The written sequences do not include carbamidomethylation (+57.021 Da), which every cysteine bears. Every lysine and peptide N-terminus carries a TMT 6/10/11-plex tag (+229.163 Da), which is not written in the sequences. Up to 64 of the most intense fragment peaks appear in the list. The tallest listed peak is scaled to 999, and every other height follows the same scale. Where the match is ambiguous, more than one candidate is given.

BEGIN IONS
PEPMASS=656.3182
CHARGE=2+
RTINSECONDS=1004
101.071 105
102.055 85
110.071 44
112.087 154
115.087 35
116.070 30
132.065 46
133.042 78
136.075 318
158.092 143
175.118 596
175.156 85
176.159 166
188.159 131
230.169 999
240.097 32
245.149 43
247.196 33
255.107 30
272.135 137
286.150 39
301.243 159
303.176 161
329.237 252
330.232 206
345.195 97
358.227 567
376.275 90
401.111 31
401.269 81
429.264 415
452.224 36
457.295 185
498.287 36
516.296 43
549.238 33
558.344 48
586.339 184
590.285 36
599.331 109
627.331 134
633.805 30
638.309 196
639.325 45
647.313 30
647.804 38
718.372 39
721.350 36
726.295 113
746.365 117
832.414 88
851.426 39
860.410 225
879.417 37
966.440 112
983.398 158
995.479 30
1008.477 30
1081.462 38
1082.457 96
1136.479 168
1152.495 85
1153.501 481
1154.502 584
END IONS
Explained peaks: [(101.071, "Q immonium"), (102.055, "E immonium"), (112.087, "R-NH3 immonium"), (133.042, "C(cam) immonium"), (136.075, "Y immonium"), (158.092, "y1-NH3"), (175.118, "y1"), (230.169, "intact tag"), (272.135, "y2-NH3"), (301.243, "a1"), (329.237, "b1"), (452.224, "y3"), (457.295, "b2"), (549.238, "y4-NH3"), (558.344, "a3"), (586.339, "b3"), (647.313, "prec-H2O^2+"), (647.804, "prec-NH3^2+"), (718.372, "a4"), (726.295, "y5"), (746.365, "b4"), (832.414, "a5"), (860.410, "b5"), (983.398, "y7")]
Putative peptide: VQECNYNR
Posterior probability: 99%
Mods: only the fixed ones
Elemental formula: C51[13C]4H87N16[15N]O18S
Error: -1.7 ppm
Explained intensity: 48%
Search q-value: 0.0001
Protein match: Plakophilin-4 (PKP4, Q99569)
Species: Homo sapiens
Measured neutral mass: 1310.622 Da
Residues whose order the peaks leave open: Y6-N7

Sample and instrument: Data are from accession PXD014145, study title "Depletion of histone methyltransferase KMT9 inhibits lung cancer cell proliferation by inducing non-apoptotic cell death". The origin of the sample is Homo sapiens. Peptides were produced with trypsin as the protease. The fragmentation method was HCD, and the measurements were made on Q Exactive.